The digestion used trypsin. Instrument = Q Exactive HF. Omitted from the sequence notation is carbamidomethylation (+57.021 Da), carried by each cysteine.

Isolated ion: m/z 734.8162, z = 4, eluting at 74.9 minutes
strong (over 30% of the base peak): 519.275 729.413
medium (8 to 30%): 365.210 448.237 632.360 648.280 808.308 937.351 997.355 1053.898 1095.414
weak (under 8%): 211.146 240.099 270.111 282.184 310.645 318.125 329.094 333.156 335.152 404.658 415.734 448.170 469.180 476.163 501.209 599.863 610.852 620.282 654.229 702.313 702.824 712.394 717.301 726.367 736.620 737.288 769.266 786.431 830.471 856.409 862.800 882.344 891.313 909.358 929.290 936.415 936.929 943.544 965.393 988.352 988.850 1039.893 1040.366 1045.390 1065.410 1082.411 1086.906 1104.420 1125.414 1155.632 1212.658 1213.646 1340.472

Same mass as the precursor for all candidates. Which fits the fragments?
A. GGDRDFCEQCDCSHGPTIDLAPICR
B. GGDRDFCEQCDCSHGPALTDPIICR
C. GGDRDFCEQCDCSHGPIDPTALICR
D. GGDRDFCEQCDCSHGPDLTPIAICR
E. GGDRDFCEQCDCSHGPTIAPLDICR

D (GGDRDFCEQCDCSHGPDLTPIAICR). How many b and y ions does each candidate match? 20 for A, 17 for B, 20 for C, 26 for D and 17 for E.

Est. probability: 99%
What each peak is:
m/z 729.413: y6
m/z 519.275: y4
m/z 365.210: y6 2+
m/z 997.355: b17 2+
m/z 632.360: y5
m/z 448.237: y3
m/z 1095.414: b19-H2O 2+
m/z 1053.898: b18 2+
m/z 937.351: b8
m/z 648.280: b6
m/z 808.308: b7
m/z 211.146: PI internal
m/z 501.209: b5
m/z 1065.410: b9
m/z 335.152: y2
m/z 318.125: y2-NH3
m/z 282.184: PIA internal
m/z 891.313: b15 2+
m/z 988.850: b17-NH3 2+
m/z 1104.420: b19 2+
m/z 936.415: y16 2+
m/z 1340.472: b11
m/z 988.352: b17-H2O 2+
m/z 469.180: b8 2+
m/z 862.800: b14 2+
m/z 1212.658: y11
m/z 620.282: a6
m/z 712.394: y6-NH3
m/z 1155.632: y10
m/z 415.734: y7 2+
m/z 1045.390: b18-NH3 2+
m/z 856.409: y15 2+
m/z 909.358: a8
m/z 943.544: y8
m/z 270.111: GPD internal
m/z 404.658: b7 2+
m/z 736.620: b19 3+